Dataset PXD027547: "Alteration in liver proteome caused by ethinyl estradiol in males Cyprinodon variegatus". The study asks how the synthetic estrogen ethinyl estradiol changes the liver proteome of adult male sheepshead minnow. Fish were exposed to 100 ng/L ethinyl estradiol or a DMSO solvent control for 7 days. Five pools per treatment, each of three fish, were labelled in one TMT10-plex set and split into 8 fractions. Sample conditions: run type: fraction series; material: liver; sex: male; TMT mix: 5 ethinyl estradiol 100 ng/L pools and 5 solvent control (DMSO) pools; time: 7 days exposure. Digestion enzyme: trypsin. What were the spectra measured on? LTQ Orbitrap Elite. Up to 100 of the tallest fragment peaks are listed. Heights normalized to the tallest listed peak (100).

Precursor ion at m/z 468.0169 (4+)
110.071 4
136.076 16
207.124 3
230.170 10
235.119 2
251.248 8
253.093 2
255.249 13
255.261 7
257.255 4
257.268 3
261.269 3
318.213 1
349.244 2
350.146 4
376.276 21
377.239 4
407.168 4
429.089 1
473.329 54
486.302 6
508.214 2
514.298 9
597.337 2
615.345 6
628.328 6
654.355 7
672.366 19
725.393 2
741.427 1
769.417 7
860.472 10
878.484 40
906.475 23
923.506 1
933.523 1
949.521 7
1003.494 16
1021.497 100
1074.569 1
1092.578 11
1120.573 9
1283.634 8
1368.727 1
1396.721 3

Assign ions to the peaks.
376.28 y1+ +K(+229.16)
473.33 y2+ +P
377.24 b1+ +(+229.16)-F
514.30 b2+ +H
615.35 b3+ +T
672.37 b4+ +G
769.42 b5+ +P
906.48 b6+ +H
1021.50 b7+ +D
1120.57 b8+ +V
1283.63 b9+ +Y
1396.72 b10+ +L
597.34 b3-H2O+
654.36 b4-H2O+
1003.49 b7-H2O+
349.24 a1+
486.30 a2+
741.43 a5+
878.48 a6+
1092.58 a8+
1368.73 a10+
207.12 PH-CO internal
235.12 PH internal
253.09 HD internal
350.15 PHD internal
407.17 GPHD internal
110.07 imm(H)
136.08 imm(Y)
230.17 tag ion

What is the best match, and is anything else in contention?
1) (+229.16)-FHTGPHDVYLPK(+229.16): 99%

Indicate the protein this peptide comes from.
Aspartate aminotransferase (A0A3Q2FD41), residues 146 to 157.

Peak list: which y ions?
y1 and y2.

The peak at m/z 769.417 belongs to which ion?
It is b5+ at m/z 769.417: the first 5 residues (FHTGP), charge 1+.

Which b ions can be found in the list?
b1, b2, b3, b4, b5, b6, b7, b8, b9 and b10.